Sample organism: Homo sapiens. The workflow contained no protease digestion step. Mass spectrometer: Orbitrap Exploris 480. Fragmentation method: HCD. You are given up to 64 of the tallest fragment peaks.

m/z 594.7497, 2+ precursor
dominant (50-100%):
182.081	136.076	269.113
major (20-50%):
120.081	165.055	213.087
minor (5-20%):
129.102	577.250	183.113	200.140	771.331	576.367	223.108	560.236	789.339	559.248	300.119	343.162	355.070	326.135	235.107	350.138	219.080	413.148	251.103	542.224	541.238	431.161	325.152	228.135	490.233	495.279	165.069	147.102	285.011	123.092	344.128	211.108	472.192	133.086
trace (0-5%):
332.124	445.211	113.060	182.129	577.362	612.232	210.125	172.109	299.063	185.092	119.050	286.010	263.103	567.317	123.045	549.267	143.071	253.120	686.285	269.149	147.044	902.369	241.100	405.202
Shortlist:
1. QVDFSPDMSY, 99%
Modifications: none | Elemental formula: C52H73N11O19S | Mass error: +3.7 ppm | Bond coverage: 7 of 9 | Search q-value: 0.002
Peaks accounted for:
120.081  Imm-F
136.076  Imm-Y
182.081  y1
185.092  internal SP
200.140  a2
210.125  b2-18
211.108  b2-17
213.087  internal PD
219.080  internal MS
228.135  b2
235.107  internal FS
251.103  y2-18
263.103  internal DF
269.113  y2
300.119  internal SPD
325.152  b3-18
326.135  b3-17
343.162  b3
344.128  internal PDM
431.161  internal SPDM
490.233  b4
559.248  b5-18
560.236  b5-17
612.232  y5
771.331  b7-18
789.339  b7
902.369  b8-18